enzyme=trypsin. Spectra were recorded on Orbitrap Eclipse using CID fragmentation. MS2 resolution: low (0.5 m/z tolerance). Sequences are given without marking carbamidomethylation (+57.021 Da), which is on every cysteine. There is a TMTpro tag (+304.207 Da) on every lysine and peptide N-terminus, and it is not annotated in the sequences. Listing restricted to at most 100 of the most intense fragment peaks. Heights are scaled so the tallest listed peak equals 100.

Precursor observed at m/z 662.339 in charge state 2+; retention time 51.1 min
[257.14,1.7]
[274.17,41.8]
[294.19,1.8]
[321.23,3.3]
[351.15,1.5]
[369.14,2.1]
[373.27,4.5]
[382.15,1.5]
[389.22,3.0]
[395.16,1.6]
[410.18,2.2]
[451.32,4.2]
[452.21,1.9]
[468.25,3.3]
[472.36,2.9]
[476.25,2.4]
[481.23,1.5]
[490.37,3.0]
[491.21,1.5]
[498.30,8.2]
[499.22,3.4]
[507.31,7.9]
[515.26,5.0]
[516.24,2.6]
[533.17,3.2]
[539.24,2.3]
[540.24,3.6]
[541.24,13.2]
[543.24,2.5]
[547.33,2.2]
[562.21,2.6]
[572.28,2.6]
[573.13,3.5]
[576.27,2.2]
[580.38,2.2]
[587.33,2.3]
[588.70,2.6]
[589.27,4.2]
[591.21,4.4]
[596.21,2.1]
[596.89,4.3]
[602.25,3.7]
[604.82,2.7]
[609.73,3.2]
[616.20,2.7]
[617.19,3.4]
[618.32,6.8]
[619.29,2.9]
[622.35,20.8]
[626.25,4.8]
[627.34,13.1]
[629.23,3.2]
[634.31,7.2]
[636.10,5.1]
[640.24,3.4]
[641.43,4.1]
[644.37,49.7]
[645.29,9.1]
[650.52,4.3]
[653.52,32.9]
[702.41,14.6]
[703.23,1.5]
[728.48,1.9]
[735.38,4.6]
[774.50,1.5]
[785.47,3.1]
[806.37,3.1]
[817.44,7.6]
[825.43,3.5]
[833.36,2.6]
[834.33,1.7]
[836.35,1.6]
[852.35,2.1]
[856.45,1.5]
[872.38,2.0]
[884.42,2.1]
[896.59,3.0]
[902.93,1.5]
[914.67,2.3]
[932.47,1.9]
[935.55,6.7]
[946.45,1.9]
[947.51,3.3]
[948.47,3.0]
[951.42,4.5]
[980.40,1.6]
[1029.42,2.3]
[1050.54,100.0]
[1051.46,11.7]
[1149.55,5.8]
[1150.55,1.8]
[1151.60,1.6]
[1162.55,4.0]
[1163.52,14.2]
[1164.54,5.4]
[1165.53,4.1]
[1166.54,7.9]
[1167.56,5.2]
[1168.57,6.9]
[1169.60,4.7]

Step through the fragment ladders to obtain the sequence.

Precursor: m/z 662.339; charge: 2+; neutral mass: 1322.663 Da.

y ions: C-terminus first, starting mass water plus a proton (19.018):
y2 274.17: +255.15 = possibly R + V (order not shown)
y3 389.22: +115.05 = D
y5 589.27: +200.05 = possibly A + E, or L/I + S, or T + V (order not shown)
y6 702.41: +113.14 = L/I
y7 817.44: +115.03 = D
Whole peptide (MH+) minus the last y ion: 506.23 = possibly A + M, or D + S, or T + T, after taking off the terminal +304.21 (order not shown)

From the N-terminus, the b series, with one proton (1.007) as its origin:
b2 507.31: +506.30 = possibly A + M, or D + S, or T + T, after taking off the terminal +304.21 (order not shown)
b3 622.35: +115.04 = D
b4 735.38: +113.03 = L/I
b5 806.37: +70.99 = A
b6 935.55: +129.18 = E
b7 1050.54: +114.99 = D
b8 1149.55: +99.01 = V
From the final b ion to the whole peptide (MH+ minus water): 156.11 = R

The steps fix <506.30>DLAEDVR, where a mass stands for residues that they leave open. Read L as L or I.

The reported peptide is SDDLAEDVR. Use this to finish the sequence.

(+304.21)-SD weighs 506.266, for the gap of 506.30.
Calculated mass 1322.664 Da; observed 1322.663 Da.

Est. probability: 99%
Fragment assignments: 274.17 [y2 +VR] | 389.22 [y3 +D] | 589.27 [y5 +AE] | 702.41 [y6 +L] | 817.44 [y7 +D] | 507.31 [b2 +SD] | 622.35 [b3 +D] | 735.38 [b4 +L] | 806.37 [b5 +A] | 935.55 [b6 +E] | 1050.54 [b7 +D] | 1149.55 [b8 +V] | 572.28 [y5-NH3] | 653.52 [prec-H2O^2] | 703.23 [y6 M+1] | 1051.46 [b7 M+1] | 1150.55 [b8 M+1]